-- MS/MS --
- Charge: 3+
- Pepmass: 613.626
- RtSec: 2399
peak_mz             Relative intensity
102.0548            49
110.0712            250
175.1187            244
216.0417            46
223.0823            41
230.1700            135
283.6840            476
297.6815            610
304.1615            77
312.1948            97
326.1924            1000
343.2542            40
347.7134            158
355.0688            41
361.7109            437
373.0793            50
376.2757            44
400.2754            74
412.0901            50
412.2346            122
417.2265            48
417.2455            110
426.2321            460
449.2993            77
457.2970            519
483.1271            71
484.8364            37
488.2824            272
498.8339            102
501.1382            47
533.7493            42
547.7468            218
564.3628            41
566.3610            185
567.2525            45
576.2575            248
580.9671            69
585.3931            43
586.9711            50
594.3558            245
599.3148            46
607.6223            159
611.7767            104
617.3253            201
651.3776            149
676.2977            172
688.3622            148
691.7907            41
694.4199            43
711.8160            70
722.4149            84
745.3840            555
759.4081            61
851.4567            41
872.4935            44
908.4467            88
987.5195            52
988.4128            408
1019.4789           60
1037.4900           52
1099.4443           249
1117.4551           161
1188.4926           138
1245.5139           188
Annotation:
E immonium	102.0548
H immonium	110.0712
y1	175.1187
Y(ph) immonium	216.0417
intact tag	230.1700
b4^2	297.6815
y2	304.1615
b5^2	326.1924
b1	343.2542
internal EY[Phospho]-H2O	355.0688
b6^2	361.7109
internal EY[Phospho]	373.0793
b2	400.2754
b7-H2O^2	417.2265
y3	417.2455
b7^2	426.2321
b3	457.2970
y4	488.2824
internal GAEY[Phospho]	501.1382
b8^2	547.7468
a4	566.3610
b9-H2O^2	567.2525
b9^2	576.2575
p-H3PO4^3	580.9671
b4	594.3558
y5-H2O	599.3148
p-H2O^3	607.6223
b10^2	611.7767
y5	617.3253
b5	651.3776
b11^2	676.2977
y6	688.3622
y12^2	691.7907
a6	694.4199
b12^2	711.8160
b6	722.4149
y7	745.3840
b7	851.4567
y8	988.4128
y9-H2O	1099.4443
y9	1117.4551
y10	1188.4926
y11	1245.5139
Putative peptide: [TMT6plex]-IGGHGAEY[Phospho]GAEALER (confidence 99%)
Modified residues: a TMT 6/10/11-plex tag on the N-terminus and phosphorylation on Y8; Chemical formula: C73[13C]4H121N21[15N]O28P; Calculated monoisotopic mass: 1837.8563 Da; Explained intensity: 82%; Stretches of unproven order: none

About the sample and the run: Source organism: Mus musculus. Experimental condition: strain: C57BL/6J; material: quadriceps muscle; extract: TiO2 phosphopeptide enrichment (acetyl-lysine flow-through); sex: female; mixed groups: young, aged, aged + Corylin, pooled reference. Proteins were subjected to digestion with trypsin. The mass spectrometer was Orbitrap Fusion Lumos.